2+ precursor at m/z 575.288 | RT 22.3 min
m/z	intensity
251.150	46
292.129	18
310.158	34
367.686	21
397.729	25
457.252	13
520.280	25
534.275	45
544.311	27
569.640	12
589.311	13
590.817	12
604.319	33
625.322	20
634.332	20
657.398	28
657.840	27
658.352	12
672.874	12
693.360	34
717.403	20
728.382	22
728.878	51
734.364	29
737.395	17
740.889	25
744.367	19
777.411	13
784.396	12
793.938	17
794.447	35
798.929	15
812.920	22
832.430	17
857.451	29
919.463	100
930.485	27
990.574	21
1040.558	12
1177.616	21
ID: MVSDIFNPAR, probability 0.99
Modified residues: none
Chemical formula: C50H80N14O15S
Calculated monoisotopic mass: 1148.5648 Da
Explained intensity: 18%
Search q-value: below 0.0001
Species: Myxococcus xanthus
Observed mass: 1148.561 Da
Residues whose order the peaks leave open: M1-V2, N7-R10
Annotated peaks:
919.463	y8
604.319	y5
717.403	y6
832.430	y7
457.252	y4

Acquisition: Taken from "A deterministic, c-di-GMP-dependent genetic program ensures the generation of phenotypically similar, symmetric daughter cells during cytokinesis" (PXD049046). Species: Myxococcus xanthus. Cleavage enzyme: trypsin. The instrument was Orbitrap Exploris 480, and the fragmentation method was HCD.